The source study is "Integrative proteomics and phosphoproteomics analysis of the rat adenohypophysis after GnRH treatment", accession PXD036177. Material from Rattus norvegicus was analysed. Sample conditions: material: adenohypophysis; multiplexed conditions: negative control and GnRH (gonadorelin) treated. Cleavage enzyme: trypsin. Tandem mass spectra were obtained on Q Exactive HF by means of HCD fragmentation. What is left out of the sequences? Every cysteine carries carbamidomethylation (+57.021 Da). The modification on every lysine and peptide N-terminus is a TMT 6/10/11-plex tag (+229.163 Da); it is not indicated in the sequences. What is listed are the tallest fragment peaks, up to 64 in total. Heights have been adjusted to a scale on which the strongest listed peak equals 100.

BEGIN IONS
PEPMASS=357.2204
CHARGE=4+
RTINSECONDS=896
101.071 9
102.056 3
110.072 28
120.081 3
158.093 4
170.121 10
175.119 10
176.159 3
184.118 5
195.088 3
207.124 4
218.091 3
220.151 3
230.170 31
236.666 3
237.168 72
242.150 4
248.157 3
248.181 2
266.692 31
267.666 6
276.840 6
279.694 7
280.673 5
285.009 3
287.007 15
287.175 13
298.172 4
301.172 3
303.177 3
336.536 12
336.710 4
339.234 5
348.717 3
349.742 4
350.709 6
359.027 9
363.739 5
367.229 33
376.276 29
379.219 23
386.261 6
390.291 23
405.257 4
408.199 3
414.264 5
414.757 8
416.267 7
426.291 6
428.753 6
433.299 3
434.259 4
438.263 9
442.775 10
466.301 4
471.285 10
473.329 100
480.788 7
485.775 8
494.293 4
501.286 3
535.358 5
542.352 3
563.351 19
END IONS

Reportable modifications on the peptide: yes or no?
Nope.

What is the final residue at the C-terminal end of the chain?
Arginine, symbol R.

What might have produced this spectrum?
HVEAIDKR 0.98

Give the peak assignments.
- immonium E, 102.056
- immonium H, 110.072
- y1-NH3, 158.093
- y1, 175.119
- b1++, 184.118
- intact tag, 230.170
- y2++, 266.692
- b3++, 298.172
- a1, 339.234
- b1, 367.229
- y5++, 416.267
- b2, 466.301
- y6++, 480.788

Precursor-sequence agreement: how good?
The calculated value is m/z 357.2199, and the resulting error is +1.4 ppm.

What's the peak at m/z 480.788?
m/z 480.788 corresponds to y6++, i.e. the last 6 residues (EAIDKR), charge 2+.

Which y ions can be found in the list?
y1, y2, y5 and y6.

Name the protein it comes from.
Leucine-rich repeat-containing protein 1 (Lrrc1, G3V6R4), residues 108 to 115.